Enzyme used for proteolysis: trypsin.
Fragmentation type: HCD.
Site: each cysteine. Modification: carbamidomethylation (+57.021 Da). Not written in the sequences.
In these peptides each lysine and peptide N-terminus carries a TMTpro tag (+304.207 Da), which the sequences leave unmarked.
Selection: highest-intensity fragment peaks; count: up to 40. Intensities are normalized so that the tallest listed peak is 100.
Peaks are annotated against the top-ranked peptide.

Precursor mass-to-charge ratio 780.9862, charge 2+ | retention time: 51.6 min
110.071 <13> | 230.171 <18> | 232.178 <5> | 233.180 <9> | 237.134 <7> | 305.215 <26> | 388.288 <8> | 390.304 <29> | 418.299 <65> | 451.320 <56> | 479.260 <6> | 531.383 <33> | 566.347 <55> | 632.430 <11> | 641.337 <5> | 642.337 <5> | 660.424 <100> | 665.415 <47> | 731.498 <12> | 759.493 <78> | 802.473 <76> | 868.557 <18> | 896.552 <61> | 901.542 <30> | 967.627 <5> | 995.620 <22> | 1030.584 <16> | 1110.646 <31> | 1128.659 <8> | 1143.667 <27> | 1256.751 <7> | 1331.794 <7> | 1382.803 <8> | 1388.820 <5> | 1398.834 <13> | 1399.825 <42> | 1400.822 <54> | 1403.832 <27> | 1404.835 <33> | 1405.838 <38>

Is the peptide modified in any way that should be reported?
No, nothing to report.

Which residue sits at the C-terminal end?
Residue: lysine (K).

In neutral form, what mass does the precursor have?
Mass (neutral) 1559.958 Da, computed as (m/z − 1.00728) × 2.

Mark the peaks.
451.320 y1
566.347 y2
665.415 y3
802.473 y4
901.542 y5
1030.584 y6
1143.667 y7
418.299 b1
531.383 b2
660.424 b3
759.493 b4
896.552 b5
995.620 b6
1110.646 b7
390.304 a1
632.430 a3
731.498 a4
868.557 a5
967.627 a6
237.134 internal VH
479.260 internal LEVH
110.071 H immonium
305.215 cleaved tag

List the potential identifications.
* ILEVHVDK | 0.99

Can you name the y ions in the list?
y1, y2, y3, y4, y5, y6 and y7.

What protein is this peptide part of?
DnaJ homolog subfamily A member 2 (DNAJA2, O60884), residues 216 to 223.

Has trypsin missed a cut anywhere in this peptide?
Zero.

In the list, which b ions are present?
b1, b2, b3, b4, b5, b6 and b7.